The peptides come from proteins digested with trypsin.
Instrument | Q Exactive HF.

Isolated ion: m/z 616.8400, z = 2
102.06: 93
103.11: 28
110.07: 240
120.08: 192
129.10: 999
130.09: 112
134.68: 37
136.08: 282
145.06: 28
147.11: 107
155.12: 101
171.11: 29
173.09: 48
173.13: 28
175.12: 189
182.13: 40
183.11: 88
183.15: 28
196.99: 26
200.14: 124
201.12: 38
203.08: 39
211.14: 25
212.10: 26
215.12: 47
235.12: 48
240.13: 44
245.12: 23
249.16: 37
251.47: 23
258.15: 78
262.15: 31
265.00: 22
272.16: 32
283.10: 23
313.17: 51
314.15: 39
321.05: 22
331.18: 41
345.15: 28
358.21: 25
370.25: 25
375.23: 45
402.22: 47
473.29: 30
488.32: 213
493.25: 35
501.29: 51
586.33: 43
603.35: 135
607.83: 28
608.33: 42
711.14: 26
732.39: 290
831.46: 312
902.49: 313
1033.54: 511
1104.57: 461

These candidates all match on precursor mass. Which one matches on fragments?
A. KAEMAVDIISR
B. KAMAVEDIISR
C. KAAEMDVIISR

The answer is B. Matched b and y ion counts: 8 for A, 14 for B and 7 for C.

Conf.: high, 99%
Ions assigned:
102.06 E immonium
171.11 int(AV)
173.13 int(IS-CO)
175.12 y1
182.13 b2-H2O
183.11 b2-NH3
200.14 b2
201.12 int(IS)
203.08 int(AM)
245.12 y2-NH3
262.15 y2
313.17 b3-H2O
314.15 b3-NH3
331.18 b3
358.21 y3-NH3
375.23 y3
402.22 b4
473.29 a5
488.32 y4
501.29 b5
603.35 y5
607.83 precursor-H2O++
608.33 precursor-NH3++
732.39 y6
831.46 y7
902.49 y8
1033.54 y9
1104.57 y10